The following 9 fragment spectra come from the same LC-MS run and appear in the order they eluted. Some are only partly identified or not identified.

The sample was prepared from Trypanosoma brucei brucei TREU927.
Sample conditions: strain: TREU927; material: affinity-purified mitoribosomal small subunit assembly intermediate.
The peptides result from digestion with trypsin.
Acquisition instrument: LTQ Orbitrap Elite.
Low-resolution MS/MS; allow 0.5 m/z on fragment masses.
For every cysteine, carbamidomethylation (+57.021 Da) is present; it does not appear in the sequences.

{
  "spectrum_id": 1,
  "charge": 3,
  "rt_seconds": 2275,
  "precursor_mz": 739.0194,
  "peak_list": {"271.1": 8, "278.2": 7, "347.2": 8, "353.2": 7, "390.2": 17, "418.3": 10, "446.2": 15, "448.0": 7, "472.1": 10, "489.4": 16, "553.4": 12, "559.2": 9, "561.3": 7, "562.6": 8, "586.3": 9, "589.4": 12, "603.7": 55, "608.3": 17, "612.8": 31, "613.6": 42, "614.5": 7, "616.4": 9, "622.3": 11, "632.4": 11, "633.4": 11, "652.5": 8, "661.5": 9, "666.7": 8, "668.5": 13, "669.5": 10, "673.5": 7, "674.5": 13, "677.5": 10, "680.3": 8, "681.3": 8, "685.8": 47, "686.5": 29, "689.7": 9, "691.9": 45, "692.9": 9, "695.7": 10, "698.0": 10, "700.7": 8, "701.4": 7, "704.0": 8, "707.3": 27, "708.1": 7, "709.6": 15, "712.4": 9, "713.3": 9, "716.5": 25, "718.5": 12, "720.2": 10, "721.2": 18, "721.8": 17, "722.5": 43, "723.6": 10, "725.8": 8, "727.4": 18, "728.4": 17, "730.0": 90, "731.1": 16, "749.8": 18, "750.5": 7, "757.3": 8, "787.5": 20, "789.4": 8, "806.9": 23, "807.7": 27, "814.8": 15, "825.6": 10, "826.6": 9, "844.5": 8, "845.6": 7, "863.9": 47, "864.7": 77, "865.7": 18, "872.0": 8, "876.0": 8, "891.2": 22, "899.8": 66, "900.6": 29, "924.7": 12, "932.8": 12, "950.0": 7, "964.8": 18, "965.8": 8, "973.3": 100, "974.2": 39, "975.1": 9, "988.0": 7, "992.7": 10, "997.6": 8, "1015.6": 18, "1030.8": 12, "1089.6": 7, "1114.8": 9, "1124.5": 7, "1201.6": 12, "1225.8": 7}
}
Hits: {"AAQFANN(deam)GSEPPDLQHSVFGK": 0.95}
Error: +1.0 ppm; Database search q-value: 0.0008; Protein match: Cytochrome c1, heme protein, mitochondrial (Tb08.26N11.340, D6XKS6); Neutral mass: 2214.036 Da
Annotated peaks: {"b3": 271.1, "b4": 418.3, "b5": 489.4, "y11^2": 612.8, "y6": 674.5, "y12^2": 677.5, "y19^3": 691.9, "b7-NH3": 701.4, "b14^2": 707.3, "b7": 718.5, "y13^2": 721.2, "b8-H2O": 757.3, "y15^2": 806.9, "y16^2": 863.9, "y17^2": 899.8, "b18^2": 932.8, "y18^2": 973.3}

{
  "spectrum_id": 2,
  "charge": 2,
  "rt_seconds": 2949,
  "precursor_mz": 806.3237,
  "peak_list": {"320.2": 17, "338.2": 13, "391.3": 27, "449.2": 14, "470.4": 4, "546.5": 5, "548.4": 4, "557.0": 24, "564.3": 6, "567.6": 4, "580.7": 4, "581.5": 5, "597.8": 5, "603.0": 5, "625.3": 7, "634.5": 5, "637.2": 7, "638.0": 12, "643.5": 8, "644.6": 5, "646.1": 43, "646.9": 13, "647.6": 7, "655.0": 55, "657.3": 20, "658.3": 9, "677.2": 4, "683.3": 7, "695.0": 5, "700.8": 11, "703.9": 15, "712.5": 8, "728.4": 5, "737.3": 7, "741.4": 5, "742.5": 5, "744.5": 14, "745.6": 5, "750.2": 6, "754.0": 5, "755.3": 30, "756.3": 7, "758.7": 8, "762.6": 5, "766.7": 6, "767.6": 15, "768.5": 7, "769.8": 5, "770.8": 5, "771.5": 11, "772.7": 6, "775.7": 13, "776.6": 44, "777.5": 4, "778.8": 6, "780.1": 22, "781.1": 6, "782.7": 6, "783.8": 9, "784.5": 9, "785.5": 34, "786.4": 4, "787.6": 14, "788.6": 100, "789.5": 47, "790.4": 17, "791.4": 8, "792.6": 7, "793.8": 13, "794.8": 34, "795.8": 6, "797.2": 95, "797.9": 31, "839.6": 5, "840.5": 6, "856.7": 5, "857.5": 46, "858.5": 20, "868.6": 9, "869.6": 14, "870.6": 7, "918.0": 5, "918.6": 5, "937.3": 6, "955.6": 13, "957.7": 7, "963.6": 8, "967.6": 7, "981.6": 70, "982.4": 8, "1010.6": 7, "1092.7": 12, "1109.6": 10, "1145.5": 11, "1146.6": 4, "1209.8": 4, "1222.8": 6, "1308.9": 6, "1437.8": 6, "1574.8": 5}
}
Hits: {"GMDNAIDLYNEYR with a calcium ion in place of two protons (+37.947 Da); the site is not settled": 0.90}
Protein match: Small ribosomal subunit protein uS5 C-terminal domain-containing protein (Tb10.70.0530, Q38AX6); Neutral mass: 1610.633 Da
Annotated peaks: {"y2-H2O": 320.2, "y2": 338.2, "y3-H2O": 449.2, "y4-NH3": 564.3, "y4": 581.5, "y10-H2O^2": 646.1, "y10^2": 655.0, "y11^2": 712.5, "b7-H2O": 737.3, "y5": 744.5, "y5 iso1": 745.6, "b7": 755.3, "b7 iso1": 756.3, "precursor-H2O^2": 797.2, "y6-H2O": 839.6, "y6": 857.5, "y6 iso1": 858.5, "b8": 868.6, "y7": 1010.6, "b10": 1145.5, "b10 iso1": 1146.6, "b12": 1437.8}

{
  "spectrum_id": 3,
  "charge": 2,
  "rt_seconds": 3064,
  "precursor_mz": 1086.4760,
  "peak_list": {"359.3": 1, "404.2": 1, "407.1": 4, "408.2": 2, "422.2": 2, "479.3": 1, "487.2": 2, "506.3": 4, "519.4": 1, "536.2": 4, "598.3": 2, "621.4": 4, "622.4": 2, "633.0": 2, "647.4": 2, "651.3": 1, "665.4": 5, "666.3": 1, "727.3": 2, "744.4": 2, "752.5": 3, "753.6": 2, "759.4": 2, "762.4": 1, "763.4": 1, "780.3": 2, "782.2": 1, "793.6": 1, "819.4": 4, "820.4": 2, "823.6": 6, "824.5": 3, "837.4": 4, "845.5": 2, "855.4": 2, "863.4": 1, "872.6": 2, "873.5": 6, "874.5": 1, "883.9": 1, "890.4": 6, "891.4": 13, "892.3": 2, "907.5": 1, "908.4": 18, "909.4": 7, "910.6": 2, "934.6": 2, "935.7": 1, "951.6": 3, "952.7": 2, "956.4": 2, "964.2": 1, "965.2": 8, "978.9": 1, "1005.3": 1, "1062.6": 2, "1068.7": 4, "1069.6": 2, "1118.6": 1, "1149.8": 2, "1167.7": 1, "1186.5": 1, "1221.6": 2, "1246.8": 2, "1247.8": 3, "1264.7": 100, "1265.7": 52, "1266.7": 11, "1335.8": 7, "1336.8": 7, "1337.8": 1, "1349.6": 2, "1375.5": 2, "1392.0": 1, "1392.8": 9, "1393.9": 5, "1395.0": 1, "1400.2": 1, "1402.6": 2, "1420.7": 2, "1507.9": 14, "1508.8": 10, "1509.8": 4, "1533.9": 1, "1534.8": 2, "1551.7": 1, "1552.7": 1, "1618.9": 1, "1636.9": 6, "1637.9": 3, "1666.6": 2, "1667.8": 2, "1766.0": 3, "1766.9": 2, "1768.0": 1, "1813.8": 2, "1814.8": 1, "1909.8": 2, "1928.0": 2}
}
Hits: {"NEYEEN(deam)GAPSEQAMDFIVK": 0.99}
Error: +0.4 ppm; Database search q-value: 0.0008; Protein match: Uncharacterized protein (Tb11.01.3300, Q383D1); Neutral mass: 2170.937 Da
Annotated peaks: {"b3": 407.1, "b3 iso1": 408.2, "y4": 506.3, "b4": 536.2, "y5": 621.4, "b5": 665.4, "b5 iso1": 666.3, "y6": 752.5, "y6 iso1": 753.6, "b6": 780.3, "b7-H2O": 819.4, "y7": 823.6, "y7 iso1": 824.5, "b7": 837.4, "b8-H2O": 890.4, "b8-NH3": 891.4, "b8-NH3 iso1": 892.3, "b8": 908.4, "b8 iso1": 909.4, "y8": 951.6, "y8 iso1": 952.7, "y17^2": 965.2, "b11": 1221.6, "y11-NH3": 1247.8, "y11": 1264.7, "y11 iso1": 1265.7, "y12": 1335.8, "y12 iso1": 1336.8, "b12": 1349.6, "y13": 1392.8, "y13 iso1": 1393.9, "y14": 1507.9, "y14 iso1": 1508.8, "y15": 1636.9, "y15 iso1": 1637.9, "y16": 1766.0, "y16 iso1": 1766.9, "b16": 1813.8, "b16 iso1": 1814.8}

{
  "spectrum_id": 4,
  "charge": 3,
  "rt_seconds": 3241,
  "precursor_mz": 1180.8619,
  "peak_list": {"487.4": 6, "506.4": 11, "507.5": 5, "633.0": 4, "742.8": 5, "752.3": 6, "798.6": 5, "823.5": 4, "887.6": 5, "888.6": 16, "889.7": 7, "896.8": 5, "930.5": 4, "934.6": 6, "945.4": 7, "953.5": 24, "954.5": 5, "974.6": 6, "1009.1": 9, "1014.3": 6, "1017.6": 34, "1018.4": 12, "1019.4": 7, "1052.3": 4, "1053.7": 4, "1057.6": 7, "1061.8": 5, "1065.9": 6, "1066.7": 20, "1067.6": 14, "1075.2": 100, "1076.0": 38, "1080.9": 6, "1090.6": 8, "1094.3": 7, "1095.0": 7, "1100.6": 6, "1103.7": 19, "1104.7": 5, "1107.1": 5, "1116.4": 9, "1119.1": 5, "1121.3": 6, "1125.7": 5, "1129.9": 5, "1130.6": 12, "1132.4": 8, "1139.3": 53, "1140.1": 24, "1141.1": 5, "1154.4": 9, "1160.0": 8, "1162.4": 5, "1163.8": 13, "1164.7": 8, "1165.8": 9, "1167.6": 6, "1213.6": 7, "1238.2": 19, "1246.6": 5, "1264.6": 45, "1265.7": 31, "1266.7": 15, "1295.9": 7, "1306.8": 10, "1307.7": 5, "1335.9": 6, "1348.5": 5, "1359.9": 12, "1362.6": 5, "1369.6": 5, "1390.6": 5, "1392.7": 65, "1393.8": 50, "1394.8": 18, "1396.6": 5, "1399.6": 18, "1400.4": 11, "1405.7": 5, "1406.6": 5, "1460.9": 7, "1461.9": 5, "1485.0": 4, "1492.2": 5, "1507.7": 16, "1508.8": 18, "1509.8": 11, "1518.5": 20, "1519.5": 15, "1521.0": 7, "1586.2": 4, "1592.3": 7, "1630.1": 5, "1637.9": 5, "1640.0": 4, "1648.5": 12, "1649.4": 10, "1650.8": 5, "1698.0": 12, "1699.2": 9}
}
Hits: {"LEEEGWGQHFRNEYEEN(deam)GAPSEQAMDFIVK": 0.75, "LEEEGWGQHFRN(deam)EYEENGAPSEQAMDFIVK": 0.20}
The peaks do not settle the modification site.
Protein match: Uncharacterized protein (Tb11.01.3300, Q383D1); Neutral mass: 3539.564 Da
Annotated peaks (first sequence): {"y4": 506.4, "y4 iso1": 507.5, "y6": 752.3, "y7": 823.5, "b14^2": 888.6, "b16^2": 1017.6, "b17^2": 1075.2, "b18^2": 1103.7, "b29^3": 1132.4, "b19^2": 1139.3, "y10": 1167.6, "b10": 1213.6, "y21^2": 1238.2, "y11-H2O": 1246.6, "y11": 1264.6, "y11 iso1": 1265.7, "y22^2": 1306.8, "y12": 1335.9, "b23^2": 1359.9, "b11": 1369.6, "y13": 1392.7, "y13 iso1": 1393.8, "y24^2": 1399.6, "y25^2": 1492.2, "y14": 1507.7, "y14 iso1": 1508.8, "b26^2": 1518.5, "b28^2": 1648.5, "b29^2": 1698.0}

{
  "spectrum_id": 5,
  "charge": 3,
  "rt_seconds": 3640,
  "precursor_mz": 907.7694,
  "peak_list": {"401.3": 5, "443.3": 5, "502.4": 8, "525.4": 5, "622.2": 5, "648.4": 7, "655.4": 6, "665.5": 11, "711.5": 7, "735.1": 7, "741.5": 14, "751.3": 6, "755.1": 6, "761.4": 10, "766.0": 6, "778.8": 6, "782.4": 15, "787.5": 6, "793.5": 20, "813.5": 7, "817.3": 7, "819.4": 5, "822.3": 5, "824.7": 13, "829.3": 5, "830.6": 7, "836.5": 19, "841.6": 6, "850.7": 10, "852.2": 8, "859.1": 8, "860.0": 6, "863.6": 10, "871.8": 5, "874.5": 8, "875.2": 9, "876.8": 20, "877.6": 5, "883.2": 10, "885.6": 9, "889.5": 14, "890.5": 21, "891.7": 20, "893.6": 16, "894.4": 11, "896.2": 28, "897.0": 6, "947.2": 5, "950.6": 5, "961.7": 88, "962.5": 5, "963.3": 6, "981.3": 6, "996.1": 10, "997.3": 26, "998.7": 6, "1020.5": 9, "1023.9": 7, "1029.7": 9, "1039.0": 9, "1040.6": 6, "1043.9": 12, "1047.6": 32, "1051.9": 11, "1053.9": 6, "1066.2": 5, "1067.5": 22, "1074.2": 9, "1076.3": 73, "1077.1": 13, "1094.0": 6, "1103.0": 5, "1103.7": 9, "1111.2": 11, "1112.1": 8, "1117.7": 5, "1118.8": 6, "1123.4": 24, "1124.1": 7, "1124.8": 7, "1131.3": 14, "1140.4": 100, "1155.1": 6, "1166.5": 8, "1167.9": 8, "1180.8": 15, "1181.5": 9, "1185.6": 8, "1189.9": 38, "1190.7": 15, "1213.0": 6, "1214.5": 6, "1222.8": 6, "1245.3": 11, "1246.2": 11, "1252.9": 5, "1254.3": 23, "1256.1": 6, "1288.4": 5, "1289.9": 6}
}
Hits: unassigned
Neutral mass: 2720.286 Da

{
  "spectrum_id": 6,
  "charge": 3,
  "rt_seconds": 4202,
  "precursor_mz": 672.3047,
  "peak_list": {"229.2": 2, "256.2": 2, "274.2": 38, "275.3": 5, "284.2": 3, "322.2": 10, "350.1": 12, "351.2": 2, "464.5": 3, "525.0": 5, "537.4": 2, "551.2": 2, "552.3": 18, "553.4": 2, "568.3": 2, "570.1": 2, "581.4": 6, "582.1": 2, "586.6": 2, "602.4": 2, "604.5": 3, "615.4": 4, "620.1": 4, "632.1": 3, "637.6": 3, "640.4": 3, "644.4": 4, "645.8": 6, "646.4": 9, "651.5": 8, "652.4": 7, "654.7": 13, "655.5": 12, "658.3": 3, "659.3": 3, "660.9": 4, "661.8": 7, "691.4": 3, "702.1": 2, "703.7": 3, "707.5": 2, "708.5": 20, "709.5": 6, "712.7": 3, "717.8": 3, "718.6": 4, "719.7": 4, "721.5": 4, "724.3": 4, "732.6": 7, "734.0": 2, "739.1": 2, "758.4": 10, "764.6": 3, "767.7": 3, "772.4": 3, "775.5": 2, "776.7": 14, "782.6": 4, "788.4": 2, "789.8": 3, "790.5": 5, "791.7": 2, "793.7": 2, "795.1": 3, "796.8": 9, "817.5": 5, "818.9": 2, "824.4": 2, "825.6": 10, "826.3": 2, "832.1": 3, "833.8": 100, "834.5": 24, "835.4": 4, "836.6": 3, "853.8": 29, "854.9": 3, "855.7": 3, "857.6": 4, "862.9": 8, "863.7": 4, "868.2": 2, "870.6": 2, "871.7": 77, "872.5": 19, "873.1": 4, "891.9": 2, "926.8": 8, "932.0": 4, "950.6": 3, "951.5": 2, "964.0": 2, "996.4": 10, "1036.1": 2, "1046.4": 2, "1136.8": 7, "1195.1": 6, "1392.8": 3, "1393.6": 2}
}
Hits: not identified
Neutral mass: 2013.892 Da

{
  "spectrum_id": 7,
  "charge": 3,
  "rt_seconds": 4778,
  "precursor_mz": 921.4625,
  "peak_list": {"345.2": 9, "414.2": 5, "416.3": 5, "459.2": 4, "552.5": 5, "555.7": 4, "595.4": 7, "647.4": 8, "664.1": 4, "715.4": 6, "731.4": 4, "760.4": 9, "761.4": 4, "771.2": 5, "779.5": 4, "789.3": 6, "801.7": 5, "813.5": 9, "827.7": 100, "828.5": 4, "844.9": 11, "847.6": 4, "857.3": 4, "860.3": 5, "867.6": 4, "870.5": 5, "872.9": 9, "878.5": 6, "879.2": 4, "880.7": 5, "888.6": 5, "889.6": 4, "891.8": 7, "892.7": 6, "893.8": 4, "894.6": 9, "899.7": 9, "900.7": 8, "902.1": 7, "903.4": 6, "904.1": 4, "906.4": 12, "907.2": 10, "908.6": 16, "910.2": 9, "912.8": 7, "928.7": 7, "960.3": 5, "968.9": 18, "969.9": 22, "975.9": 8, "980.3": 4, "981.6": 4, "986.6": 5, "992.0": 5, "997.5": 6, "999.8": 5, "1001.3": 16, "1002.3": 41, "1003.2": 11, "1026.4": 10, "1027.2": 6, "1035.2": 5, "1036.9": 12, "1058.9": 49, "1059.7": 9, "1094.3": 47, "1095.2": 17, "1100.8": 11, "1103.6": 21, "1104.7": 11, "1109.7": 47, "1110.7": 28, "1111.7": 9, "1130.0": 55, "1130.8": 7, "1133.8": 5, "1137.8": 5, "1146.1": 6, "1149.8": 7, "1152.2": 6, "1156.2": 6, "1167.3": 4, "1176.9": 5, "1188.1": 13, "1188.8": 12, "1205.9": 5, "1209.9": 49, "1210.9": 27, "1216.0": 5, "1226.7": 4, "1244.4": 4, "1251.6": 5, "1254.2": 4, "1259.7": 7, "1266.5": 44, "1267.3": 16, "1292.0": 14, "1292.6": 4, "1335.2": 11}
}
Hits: none found
Neutral mass: 2761.366 Da

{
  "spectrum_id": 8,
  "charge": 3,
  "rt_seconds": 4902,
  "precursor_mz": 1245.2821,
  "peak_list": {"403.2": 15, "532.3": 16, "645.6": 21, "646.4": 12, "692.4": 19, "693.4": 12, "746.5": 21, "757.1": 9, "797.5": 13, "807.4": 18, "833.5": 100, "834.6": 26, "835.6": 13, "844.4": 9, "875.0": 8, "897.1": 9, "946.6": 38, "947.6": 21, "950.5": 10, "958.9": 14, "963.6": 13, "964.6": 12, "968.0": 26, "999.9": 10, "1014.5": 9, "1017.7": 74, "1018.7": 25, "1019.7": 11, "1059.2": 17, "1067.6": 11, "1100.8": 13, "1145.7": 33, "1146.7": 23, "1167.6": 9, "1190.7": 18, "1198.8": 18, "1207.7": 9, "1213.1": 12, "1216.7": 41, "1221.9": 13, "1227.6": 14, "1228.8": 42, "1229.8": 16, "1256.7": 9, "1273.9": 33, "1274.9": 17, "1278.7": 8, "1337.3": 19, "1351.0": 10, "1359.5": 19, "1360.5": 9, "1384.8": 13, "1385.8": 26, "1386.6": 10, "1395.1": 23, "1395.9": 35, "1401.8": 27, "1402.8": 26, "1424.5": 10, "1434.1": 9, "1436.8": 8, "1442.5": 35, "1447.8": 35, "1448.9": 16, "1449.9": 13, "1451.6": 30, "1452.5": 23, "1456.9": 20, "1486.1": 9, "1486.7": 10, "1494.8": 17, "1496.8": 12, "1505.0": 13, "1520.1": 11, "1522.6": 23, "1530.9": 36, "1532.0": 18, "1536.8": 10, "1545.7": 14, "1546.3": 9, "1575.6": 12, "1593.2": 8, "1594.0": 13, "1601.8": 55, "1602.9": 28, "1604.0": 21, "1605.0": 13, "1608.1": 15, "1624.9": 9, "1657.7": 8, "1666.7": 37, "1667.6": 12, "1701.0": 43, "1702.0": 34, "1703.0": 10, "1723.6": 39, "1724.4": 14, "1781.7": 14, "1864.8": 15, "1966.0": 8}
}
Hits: {"ADRWYN(deam)GVGGLSAVSEEAAVVAEQQQALSTLELDR": 0.80, "ADR(cit)WYNGVGGLSAVSEEAAVVAEQQQALSTLELDR": 0.05}
The peaks do not settle the modification site.
Protein match: Uncharacterized protein (Tb07.5F10.330, Q57UQ0); Neutral mass: 3732.824 Da
Annotated peaks (first sequence): {"y3": 403.2, "y4": 532.3, "y5": 645.6, "b5": 692.4, "y6": 746.5, "b6": 807.4, "y7": 833.5, "y7 iso1": 834.6, "b17^2": 897.1, "y8": 946.6, "y8 iso1": 947.6, "b8": 963.6, "b19^2": 968.0, "y9": 1017.7, "y9 iso1": 1018.7, "y20^2": 1100.8, "y10": 1145.7, "y10 iso1": 1146.7, "b11": 1190.7, "y11-NH3": 1256.7, "y11": 1273.9, "y11 iso1": 1274.9, "b26^2": 1359.5, "y12-NH3": 1384.8, "y12": 1401.8, "y12 iso1": 1402.8, "b28-H2O^2": 1442.5, "b14": 1447.8, "b14 iso1": 1448.9, "b28^2": 1451.6, "b29^2": 1494.8, "y13": 1530.9, "y13 iso1": 1532.0, "b30^2": 1545.7, "y14 or b31^2": 1601.8, "b32^2": 1666.7, "y15": 1701.0, "y15 iso1": 1702.0}

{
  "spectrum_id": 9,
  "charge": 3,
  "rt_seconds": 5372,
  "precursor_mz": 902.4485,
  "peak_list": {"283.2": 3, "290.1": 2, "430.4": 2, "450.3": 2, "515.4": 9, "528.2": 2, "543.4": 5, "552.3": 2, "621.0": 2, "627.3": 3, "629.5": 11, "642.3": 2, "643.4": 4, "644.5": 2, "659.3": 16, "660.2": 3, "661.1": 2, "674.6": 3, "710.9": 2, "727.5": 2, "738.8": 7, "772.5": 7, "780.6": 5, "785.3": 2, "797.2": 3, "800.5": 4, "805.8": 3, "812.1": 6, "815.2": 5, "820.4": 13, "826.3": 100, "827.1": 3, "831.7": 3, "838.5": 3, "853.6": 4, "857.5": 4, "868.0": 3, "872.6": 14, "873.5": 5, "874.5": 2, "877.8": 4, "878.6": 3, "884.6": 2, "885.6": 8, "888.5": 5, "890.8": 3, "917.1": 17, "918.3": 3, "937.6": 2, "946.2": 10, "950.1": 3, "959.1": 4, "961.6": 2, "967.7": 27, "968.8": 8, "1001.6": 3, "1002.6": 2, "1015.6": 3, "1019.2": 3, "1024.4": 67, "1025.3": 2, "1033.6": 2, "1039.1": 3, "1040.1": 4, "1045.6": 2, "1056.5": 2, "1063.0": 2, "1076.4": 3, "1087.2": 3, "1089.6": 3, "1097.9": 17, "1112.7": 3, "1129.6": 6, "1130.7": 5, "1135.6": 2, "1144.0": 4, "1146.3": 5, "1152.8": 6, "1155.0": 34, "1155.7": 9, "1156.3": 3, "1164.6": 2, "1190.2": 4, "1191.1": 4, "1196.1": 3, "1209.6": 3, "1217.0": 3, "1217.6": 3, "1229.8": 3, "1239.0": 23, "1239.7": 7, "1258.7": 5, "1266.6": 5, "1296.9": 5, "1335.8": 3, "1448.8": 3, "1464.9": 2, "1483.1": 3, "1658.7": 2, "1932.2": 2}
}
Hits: {"NDPANFITPLTEIQQEGWNIINR + a sodium ion in place of a proton (+21.982 Da) (site open)": 0.90}
Protein match: Mitochondrial RNA binding complex 1 subunit (27H14.10, Q585T1); Neutral mass: 2704.324 Da
Annotated peaks: {"y4": 515.4, "y5": 629.5, "b6-NH3": 642.3, "b6": 659.3, "b6 iso1": 660.2, "b7": 772.5, "y13^2": 812.1, "y7": 872.6, "y15^2": 917.1, "b17^2": 946.2, "y16^2": 967.7, "y8": 1001.6, "y8 iso1": 1002.6, "y17^2": 1024.4, "b18^2": 1039.1, "y18^2": 1097.9, "y9": 1129.6, "y9 iso1": 1130.7, "b20^2": 1152.8, "y19^2": 1155.0, "y20^2": 1190.2, "y21^2": 1239.0, "y10-H2O": 1239.7, "b12": 1335.8, "b13": 1448.8}